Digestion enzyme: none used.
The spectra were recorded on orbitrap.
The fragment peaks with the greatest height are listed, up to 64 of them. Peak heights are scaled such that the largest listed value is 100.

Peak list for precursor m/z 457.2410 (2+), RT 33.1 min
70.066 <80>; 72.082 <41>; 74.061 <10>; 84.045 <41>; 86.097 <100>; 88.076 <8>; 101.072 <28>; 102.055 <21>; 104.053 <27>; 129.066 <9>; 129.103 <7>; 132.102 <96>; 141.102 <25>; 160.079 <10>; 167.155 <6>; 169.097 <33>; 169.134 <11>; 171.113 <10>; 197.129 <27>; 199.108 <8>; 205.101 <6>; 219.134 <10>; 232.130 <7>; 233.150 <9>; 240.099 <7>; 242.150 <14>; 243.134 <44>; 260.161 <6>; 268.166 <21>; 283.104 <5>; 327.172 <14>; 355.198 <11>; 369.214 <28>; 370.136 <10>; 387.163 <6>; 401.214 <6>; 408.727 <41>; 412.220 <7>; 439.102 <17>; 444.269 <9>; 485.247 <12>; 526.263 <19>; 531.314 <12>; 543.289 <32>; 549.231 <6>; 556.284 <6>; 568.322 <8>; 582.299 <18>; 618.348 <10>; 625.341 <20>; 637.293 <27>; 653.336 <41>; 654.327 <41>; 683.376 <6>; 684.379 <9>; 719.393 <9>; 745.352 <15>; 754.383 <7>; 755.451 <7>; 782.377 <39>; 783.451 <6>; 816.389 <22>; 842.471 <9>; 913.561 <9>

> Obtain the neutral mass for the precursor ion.
912.467 Da, i.e. (m/z − 1.00728) × 2.

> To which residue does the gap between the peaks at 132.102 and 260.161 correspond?
Gap 128.059: glutamine (Q), residue mass 128.059.

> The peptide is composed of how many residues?
The peptide has 9 residues.

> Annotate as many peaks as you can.
132.102 y_1+ +L, 260.161 y_2+ +Q, 169.097 b_2+ +AP, 268.166 b_3+ +V, 355.198 b_4+ +S, 412.220 b_5+ +G, 526.263 b_6+ +N, 654.327 b_7+ +Q, 782.377 b_8+ +Q, 242.150 y_2-H2O+, 243.134 y_2-NH3+, 637.293 b_7-NH3+, 141.102 a_2+, 754.383 a_8+, 169.134 internal PV-CO, 197.129 internal PV, 387.163 internal SGNQ, 70.066 immonium P, 72.082 immonium V, 84.045 immonium Q-NH3, 86.097 immonium L/I, 101.072 immonium Q

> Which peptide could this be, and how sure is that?
1. APVSGNQQL [high]

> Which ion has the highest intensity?
The peak at m/z 86.097 is assigned to immonium L/I, which represents the immonium ion of leucine or isoleucine.

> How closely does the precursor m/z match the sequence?
+1.0 ppm, based on a calculated m/z of 457.2405.

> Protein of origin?
Cytokine-like nuclear factor N-PAC (GLYR1, Q49A26), residues 385 to 393.

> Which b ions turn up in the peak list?
b2, b3, b4, b5, b6, b7 and b8.